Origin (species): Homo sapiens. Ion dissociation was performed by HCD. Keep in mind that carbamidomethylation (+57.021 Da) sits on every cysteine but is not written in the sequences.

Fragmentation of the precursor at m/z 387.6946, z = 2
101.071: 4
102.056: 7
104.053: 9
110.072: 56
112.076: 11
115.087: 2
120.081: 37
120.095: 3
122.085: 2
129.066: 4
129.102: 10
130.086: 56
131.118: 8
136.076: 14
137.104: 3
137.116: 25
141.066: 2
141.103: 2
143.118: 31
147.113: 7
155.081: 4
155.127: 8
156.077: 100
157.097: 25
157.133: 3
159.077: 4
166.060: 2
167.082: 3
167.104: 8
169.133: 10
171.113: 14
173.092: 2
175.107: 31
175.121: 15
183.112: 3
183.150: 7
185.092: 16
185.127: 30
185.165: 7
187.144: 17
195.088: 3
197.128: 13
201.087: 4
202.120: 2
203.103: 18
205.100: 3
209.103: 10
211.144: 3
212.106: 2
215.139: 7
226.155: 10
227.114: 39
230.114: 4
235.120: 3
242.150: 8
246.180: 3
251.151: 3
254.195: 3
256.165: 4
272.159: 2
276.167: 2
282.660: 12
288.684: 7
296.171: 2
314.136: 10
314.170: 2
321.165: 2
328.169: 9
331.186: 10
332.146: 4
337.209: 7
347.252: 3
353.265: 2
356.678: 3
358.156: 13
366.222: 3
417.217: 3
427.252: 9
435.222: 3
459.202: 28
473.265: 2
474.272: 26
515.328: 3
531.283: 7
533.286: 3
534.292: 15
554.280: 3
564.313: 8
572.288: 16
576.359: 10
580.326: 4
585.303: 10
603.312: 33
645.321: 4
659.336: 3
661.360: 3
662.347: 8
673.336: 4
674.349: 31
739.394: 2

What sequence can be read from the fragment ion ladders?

The precursor is at m/z 387.6946, its charge is 2+, and its neutral mass is 773.375 Da.

The y series goes from the C-terminus, and its starting value is water plus a proton (19.018):
y1 156.077: +137.059 = H
y2 227.114: +71.037 = A
y3 358.156: +131.042 = M
y4 459.202: +101.046 = T
y5 572.288: +113.086 = L/I
y6 673.336: +101.048 = T
What remains between the final y ion and the whole peptide (MH+)? 101.05 = T

The peptide that matches is TTITMAH, with a calculated mass of 773.374 Da. The ladders do not distinguish L from I.

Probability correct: 0.99
Peak labels: 156.077: y1; 227.114: y2; 358.156: y3; 459.202: y4; 572.288: y5; 673.336: y6; 203.103: b2; 209.103: y2-H2O; 554.280: y5-H2O; 328.169: y6-H2O++; 185.092: b2-H2O; 175.107: a2; 417.217: internal-ITMA; 104.053: imm(M); 110.072: imm(H)